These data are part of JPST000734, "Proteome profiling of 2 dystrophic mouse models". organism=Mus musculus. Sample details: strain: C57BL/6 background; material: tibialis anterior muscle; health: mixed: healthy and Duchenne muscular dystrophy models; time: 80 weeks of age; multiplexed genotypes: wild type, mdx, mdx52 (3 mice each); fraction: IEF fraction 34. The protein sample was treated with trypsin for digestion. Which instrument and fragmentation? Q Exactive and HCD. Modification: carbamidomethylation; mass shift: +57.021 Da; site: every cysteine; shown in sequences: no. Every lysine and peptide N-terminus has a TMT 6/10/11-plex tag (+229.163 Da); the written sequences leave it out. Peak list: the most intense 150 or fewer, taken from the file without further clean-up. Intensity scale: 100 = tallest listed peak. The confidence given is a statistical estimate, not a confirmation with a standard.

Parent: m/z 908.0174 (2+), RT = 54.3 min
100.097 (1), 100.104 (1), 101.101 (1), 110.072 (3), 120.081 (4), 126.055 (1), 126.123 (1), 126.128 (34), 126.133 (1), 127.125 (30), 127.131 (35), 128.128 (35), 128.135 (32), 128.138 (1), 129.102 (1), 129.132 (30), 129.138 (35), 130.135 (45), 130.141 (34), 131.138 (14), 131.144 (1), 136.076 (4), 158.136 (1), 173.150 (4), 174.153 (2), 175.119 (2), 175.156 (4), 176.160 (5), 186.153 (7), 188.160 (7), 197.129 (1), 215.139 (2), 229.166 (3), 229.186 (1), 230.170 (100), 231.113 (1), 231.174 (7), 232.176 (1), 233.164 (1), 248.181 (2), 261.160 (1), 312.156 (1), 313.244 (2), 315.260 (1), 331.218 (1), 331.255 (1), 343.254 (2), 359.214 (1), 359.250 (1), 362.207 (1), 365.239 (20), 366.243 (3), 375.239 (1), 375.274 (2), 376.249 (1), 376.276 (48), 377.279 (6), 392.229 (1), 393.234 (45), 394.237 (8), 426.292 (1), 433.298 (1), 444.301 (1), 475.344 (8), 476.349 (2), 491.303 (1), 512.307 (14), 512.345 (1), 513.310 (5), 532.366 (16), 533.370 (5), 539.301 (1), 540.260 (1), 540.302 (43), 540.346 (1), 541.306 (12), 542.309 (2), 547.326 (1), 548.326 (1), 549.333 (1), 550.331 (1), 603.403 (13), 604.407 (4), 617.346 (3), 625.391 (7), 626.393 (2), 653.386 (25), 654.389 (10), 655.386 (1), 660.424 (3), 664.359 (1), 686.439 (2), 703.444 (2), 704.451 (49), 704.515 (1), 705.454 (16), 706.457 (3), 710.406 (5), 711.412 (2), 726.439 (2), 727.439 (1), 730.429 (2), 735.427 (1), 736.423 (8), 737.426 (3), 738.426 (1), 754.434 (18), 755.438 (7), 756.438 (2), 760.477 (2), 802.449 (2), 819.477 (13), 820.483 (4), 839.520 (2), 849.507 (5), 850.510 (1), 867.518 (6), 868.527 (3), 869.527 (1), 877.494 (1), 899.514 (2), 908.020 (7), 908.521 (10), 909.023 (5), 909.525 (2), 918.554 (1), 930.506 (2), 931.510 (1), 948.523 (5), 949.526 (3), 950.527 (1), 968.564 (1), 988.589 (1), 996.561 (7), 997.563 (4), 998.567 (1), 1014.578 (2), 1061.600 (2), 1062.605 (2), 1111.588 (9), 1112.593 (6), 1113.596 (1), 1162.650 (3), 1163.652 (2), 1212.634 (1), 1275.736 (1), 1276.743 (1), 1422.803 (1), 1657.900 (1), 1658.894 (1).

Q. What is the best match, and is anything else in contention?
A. YFLTLEN(+0.98)TAGVK
Confidence in the match: almost certain, 99%
Other contenders: none close

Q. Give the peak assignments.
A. 376.28 y(1)+, 475.34 y(2)+, 532.37 y(3)+, 603.40 y(4)+, 704.45 y(5)+, 819.48 y(6)+, 948.52 y(7)+, 1061.60 y(8)+, 1162.65 y(9)+, 1275.74 y(10)+, 1422.80 y(11)+, 393.23 b(1)+, 540.30 b(2)+, 653.39 b(3)+, 754.43 b(4)+, 867.52 b(5)+, 996.56 b(6)+, 1111.59 b(7)+, 1212.63 b(8)+, 359.25 y(1)-NH3+, 686.44 y(5)-H2O+, 802.45 y(6)-NH3+, 930.51 y(7)-H2O+, 736.42 b(4)-H2O+, 849.51 b(5)-H2O+, 365.24 a(1)+, 512.31 a(2)+, 625.39 a(3)+, 726.44 a(4)+, 839.52 a(5)+, 968.56 a(6)+, 899.51 precursor-NH3++, 908.02 precursor++, 197.13 int LT-H2O, 215.14 int LT, 233.16 int FL-CO, 261.16 int FL, 362.21 int FLT, 120.08 imm. F, 136.08 imm. Y, 230.17 intact tag, 126.12 reporter ion, 126.13 reporter ion, 126.13 reporter ion, 127.13 reporter ion, 127.13 reporter ion, 128.13 reporter ion, 128.14 reporter ion, 128.14 reporter ion, 129.13 reporter ion, 129.14 reporter ion, 130.14 reporter ion, 130.14 reporter ion, 131.14 reporter ion, 131.14 reporter ion, 231.17 intact tag 13C, 232.18 intact tag 13C2, 366.24 a(1)+ 13C, 377.28 y(1)+ 13C, 394.24 b(1)+ 13C, 476.35 y(2)+ 13C, 513.31 a(2)+ 13C, 533.37 y(3)+ 13C, 541.31 b(2)+ 13C, 542.31 b(2)+ 13C2, 604.41 y(4)+ 13C, 626.39 a(3)+ 13C, 654.39 b(3)+ 13C, 705.45 y(5)+ 13C, 706.46 y(5)+ 13C2, 727.44 a(4)+ 13C, 737.43 b(4)-H2O+ 13C, 738.43 b(4)-H2O+ 13C2, 755.44 b(4)+ 13C, 756.44 b(4)+ 13C2, 820.48 y(6)+ 13C, 850.51 b(5)-H2O+ 13C, 868.53 b(5)+ 13C, 869.53 b(5)+ 13C2, 908.52 precursor++ 13C, 909.02 precursor++ 13C2, 909.53 precursor++ 13C3, 931.51 y(7)-H2O+ 13C, 949.53 y(7)+ 13C, 950.53 y(7)+ 13C2, 997.56 b(6)+ 13C, 998.57 b(6)+ 13C2, 1062.61 y(8)+ 13C, 1112.59 b(7)+ 13C, 1113.60 b(7)+ 13C2, 1163.65 y(9)+ 13C, 1276.74 y(10)+ 13C

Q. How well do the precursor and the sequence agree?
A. Taking 908.0188 as the calculated m/z, the error equals -1.6 ppm.

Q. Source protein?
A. Titin (Ttn, A2ASS6), residues 30507 to 30518.